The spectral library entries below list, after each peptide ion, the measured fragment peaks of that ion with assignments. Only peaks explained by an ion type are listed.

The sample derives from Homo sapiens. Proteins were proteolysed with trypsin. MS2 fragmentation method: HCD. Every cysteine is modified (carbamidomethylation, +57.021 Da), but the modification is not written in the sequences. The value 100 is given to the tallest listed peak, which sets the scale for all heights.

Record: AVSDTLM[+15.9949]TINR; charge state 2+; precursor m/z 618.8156
143.118	100	a2
171.113	42	b2
175.119	18	y1
203.067	5	int(SD)
258.147	12	b3
286.104	5	int(SDT-H2O)
289.162	18	y2
304.115	17	int(SDT)
382.210	4	y6(2+)
423.729	4	y7-H2O(2+)
503.300	25	y4
524.762	11	y9-H2O(2+)
650.331	37	y5
763.419	24	y6
800.468	14	y7-CH4SO
864.463	16	y7
915.492	17	y8-CH4SO
979.494	17	y8
1002.526	50	y9-CH4SO
1048.517	13	y9-H2O
1066.521	58	y9
Confidence: 99%

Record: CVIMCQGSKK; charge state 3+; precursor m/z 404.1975
216.133	7	int(SK)
217.137	32	int(IM-CO)
232.111	100	a2
245.132	7	int(IM)
260.106	44	b2
275.208	7	y2
354.178	15	y6(2+)
373.190	41	b3
419.262	32	y4
419.701	33	y7(2+)
476.240	41	y8(2+)
486.215	7	b4-H2O
504.234	13	b4
529.306	8	y5-H2O
530.295	21	y5-NH3
547.313	9	y5
690.324	10	y6-NH3
707.349	61	y6
821.360	6	y7-NH3
838.389	40	y7
Confidence: 99%

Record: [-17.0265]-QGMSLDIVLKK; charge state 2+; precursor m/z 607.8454
129.103	34	y1-H2O
130.087	11	y1-NH3
147.113	24	y1
173.129	13	int(SL-CO)
191.085	9	int(MS-CO)
201.071	5	int(MS-H2O)
201.125	5	int(SL)
219.081	4	int(MS)
229.119	4	int(LD)
242.187	16	int(LK)
257.197	10	y2-H2O
275.209	31	y2
300.102	39	b3
316.151	17	int(SLD)
328.186	15	int(DIV)
359.139	21	a4
369.124	40	b4-H2O
387.134	39	b4
388.293	29	y3
414.783	4	y7(2+)
441.272	14	int(LDIV)
458.297	17	y8(2+)
482.207	24	b5-H2O
487.361	29	y4
500.219	9	b5
597.233	4	b6-H2O
598.842	8	p-H2O(2+)
600.448	33	y5
615.246	46	b6
700.339	3	a7
715.472	100	y6
728.330	18	b7
827.400	10	b8
828.557	34	y7
915.593	27	y8
Confidence: 99%

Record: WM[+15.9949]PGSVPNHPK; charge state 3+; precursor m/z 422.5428
110.072	63	imm H
129.103	41	y1-H2O
130.087	18	y1-NH3
147.114	40	y1
155.082	10	int(PG)
159.093	45	imm W
242.115	13	int(PGS)
244.167	44	y2
252.110	10	int(NH)
296.665	37	y5(2+)
334.124	56	b2
349.164	42	int(PNH)
381.225	12	y3
495.270	12	y4
511.234	13	b5-CH4SO
575.231	13	b5
592.324	100	y5
835.446	11	y8
Confidence: 99%